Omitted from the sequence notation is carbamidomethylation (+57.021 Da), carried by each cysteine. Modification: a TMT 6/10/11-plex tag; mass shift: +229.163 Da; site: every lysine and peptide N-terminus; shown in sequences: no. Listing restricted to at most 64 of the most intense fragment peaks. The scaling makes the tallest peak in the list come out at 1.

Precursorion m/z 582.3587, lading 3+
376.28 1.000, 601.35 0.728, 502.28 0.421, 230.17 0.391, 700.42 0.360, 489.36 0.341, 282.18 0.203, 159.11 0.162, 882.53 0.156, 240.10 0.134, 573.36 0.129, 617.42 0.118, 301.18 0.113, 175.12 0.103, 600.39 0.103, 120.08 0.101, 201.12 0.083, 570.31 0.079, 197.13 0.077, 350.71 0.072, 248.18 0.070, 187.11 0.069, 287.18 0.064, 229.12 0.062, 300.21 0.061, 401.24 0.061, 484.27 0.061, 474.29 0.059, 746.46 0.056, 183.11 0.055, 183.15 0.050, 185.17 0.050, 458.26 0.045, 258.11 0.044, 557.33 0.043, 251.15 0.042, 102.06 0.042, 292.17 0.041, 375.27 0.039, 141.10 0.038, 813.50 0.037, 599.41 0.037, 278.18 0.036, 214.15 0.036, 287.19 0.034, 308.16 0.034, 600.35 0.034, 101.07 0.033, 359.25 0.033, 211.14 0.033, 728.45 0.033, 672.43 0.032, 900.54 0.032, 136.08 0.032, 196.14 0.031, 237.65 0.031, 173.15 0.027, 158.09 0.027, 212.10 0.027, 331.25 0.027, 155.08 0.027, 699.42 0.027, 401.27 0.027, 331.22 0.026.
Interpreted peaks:
  376.28 y1+ +K
  489.36 y2+ +I
  617.42 y3+ +Q
  746.46 y4+ +E
  287.19 b1+ +G
  401.24 b2+ +N
  502.28 b3+ +T
  601.35 b4+ +V
  700.42 b5+ +V
  813.50 b6+ +L
  900.54 b7+ +S
  359.25 y1-NH3+
  599.41 y3-H2O+
  600.39 y3-NH3+
  728.45 y4-H2O+
  484.27 b3-H2O+
  882.53 b7-H2O+
  474.29 a3+
  573.36 a4+
  672.43 a5+
  159.11 internal-SV-CO
  183.11 internal-TV-H2O
  187.11 internal-SV
  201.12 internal-TV
  229.12 internal-VE
  240.10 internal-EQ-H2O
  258.11 internal-EQ
  101.07 immonium Q
  102.06 immonium E
  230.17 cleaved tag
Best candidate: GNTVVLSVEQIK (99%)
Modified residues: only the fixed ones | Precursor mass error: +2.4 ppm | Matched intensity: 73% | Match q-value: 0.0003 | Neutral mass: 1744.054 Da

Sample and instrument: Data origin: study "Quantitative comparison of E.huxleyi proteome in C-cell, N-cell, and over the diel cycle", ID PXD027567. Derived from Emiliania huxleyi. The digesting enzyme was trypsin. Run on Q Exactive HF, fragmented with HCD.